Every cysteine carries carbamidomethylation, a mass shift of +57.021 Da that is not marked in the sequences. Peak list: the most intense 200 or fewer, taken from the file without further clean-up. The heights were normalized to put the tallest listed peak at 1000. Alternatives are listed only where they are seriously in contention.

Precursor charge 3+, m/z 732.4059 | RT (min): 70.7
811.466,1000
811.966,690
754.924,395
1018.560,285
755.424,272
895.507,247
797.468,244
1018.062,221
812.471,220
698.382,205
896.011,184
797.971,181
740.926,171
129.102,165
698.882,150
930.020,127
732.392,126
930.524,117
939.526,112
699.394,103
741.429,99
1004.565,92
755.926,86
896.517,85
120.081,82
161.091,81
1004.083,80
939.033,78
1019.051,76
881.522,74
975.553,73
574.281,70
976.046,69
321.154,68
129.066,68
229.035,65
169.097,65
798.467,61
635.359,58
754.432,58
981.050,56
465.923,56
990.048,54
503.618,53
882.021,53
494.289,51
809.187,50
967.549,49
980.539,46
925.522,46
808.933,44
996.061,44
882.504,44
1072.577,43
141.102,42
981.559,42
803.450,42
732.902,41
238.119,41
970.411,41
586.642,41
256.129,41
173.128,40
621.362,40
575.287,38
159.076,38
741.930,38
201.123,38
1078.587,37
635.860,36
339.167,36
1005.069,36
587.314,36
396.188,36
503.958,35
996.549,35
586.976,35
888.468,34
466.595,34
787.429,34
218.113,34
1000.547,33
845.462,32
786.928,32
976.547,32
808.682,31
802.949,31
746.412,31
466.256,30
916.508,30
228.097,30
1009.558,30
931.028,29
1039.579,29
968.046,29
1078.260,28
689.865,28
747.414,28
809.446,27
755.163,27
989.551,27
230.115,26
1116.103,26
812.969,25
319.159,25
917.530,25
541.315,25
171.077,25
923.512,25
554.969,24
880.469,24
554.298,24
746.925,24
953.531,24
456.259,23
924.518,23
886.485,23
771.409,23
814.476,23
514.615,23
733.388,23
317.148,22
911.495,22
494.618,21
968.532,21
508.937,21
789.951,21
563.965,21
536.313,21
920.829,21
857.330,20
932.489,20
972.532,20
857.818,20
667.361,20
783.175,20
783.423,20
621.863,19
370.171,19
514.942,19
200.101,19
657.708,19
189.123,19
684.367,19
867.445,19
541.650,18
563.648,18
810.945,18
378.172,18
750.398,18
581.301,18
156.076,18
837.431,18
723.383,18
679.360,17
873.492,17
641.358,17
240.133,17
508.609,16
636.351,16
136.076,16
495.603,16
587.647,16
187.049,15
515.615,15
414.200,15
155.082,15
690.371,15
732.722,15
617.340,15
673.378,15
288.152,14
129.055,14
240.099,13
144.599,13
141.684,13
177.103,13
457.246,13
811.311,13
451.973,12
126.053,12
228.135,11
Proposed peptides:
1. KLWRDGRGALQNIIPASTGAA, 0.90
Bonds covered: 8 of 20; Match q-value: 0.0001; Measured neutral mass: 2194.196 Da
Peak assignments: 129.066 [int(GA)]; 141.102 [int(PA-CO)]; 159.076 [int(AS)]; 161.091 [y2]; 169.097 [int(PA)]; 200.101 [y3-H2O]; 218.113 [y3]; 228.135 [int(NI)]; 230.115 [int(TGA)]; 238.119 [int(PAS-H2O)]; 256.129 [int(PAS)]; 319.159 [y4]; 414.200 [int(PASTG)]; 574.281 [y7]; 575.287 [y7+i]; 641.358 [b11^2]; 689.865 [b12-NH3^2]; 690.371 [b12-NH3^2+i]; 698.382 [b12^2]; 698.882 [b12^2+i]; 746.412 [b13-NH3^2]; 754.924 [b13^2]; 755.424 [b13^2+i]; 755.926 [b13^2+2i]; 802.949 [b14-NH3^2]; 803.450 [b14-NH3^2+i]; 811.466 [b14^2]; 811.966 [b14^2+i]; 812.471 [b14^2+2i]; 812.969 [b14^2+3i]; 895.507 [b16^2]; 896.011 [b16^2+i]; 896.517 [b16^2+2i]; 930.020 [b17-H2O^2]; 930.524 [b17-H2O^2+i]; 931.028 [b17-H2O^2+2i]; 939.033 [b17^2]; 980.539 [b18-H2O^2]; 989.551 [b18^2]; 990.048 [b18^2+i]; 1018.062 [b19^2]; 1018.560 [b19^2+i]

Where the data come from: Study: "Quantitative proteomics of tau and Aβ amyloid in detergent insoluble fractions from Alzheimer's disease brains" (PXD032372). organism=Homo sapiens. Sample conditions: material: frontal cortex; clinical group: Alzheimer's disease. For digestion, Lys-N was used. Instrument and fragmentation method: Orbitrap Eclipse, HCD.